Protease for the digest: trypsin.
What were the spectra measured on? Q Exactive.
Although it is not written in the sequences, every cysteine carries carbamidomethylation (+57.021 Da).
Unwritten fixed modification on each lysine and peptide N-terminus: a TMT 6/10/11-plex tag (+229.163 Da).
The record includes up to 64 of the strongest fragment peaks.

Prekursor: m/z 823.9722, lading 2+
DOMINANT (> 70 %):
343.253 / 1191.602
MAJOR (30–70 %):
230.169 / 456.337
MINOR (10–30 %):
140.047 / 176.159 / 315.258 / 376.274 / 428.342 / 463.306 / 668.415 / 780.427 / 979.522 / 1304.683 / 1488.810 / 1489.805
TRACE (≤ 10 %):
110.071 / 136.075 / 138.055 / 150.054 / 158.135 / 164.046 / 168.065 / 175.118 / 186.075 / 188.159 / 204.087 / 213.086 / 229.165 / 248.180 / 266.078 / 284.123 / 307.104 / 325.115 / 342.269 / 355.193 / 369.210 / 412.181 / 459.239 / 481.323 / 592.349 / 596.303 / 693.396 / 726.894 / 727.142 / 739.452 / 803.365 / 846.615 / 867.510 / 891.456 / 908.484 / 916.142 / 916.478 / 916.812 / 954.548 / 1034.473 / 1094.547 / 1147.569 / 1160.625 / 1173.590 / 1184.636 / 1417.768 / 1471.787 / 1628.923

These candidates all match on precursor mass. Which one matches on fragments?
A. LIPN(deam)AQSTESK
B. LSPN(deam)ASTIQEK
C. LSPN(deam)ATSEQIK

A; LIPN(deam)AQSTESK. b and y ion matches: 18 for A, 3 for B and 3 for C.

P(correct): 99%
Annotation: 343.253 [b1], 1191.602 [y9], 456.337 [b2], 230.169 [cleaved tag], 979.522 [y7], 315.258 [a1], 668.415 [b4], 463.306 [y2], 428.342 [a2], 780.427 [y5], 376.274 [y1], 1304.683 [y10], 592.349 [y3], 693.396 [y4], 1173.590 [y9-H2O], 908.484 [y6], 1094.547 [y8], 412.181 [internal-PN(deam)AQ], 596.303 [y9++], 867.510 [b6], 284.123 [internal-PN(deam)A], 739.452 [b5], 213.086 [internal-PN(deam)], 1184.636 [b9], 891.456 [y6-NH3], 954.548 [b7]